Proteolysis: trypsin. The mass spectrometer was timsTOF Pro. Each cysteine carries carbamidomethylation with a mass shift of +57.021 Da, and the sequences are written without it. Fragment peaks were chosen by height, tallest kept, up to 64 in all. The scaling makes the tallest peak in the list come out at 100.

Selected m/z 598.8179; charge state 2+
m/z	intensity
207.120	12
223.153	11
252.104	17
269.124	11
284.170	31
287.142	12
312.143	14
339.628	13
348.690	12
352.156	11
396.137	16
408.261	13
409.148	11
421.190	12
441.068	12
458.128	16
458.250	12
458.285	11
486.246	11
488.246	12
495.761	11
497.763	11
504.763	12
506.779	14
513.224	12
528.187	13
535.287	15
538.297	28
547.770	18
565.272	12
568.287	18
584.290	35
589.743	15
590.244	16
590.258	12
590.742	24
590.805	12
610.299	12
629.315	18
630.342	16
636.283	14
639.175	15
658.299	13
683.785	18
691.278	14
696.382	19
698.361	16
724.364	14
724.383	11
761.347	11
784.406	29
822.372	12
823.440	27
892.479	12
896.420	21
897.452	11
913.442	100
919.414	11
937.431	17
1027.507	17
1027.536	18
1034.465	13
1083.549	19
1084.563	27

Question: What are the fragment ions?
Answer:
| m/z | ion |
|---|---|
| 284.17 | y2 +HK |
| 584.29 | y4 +WN |
| 784.41 | y6 +SL |
| 913.44 | y7 +E |
| 1083.55 | y9 +GI |
| 896.42 | y7-NH3 |
| 504.76 | y8-H2O 2+ |

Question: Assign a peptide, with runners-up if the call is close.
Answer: LGIESLWNHK [99%]

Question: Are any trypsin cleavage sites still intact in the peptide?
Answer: None present.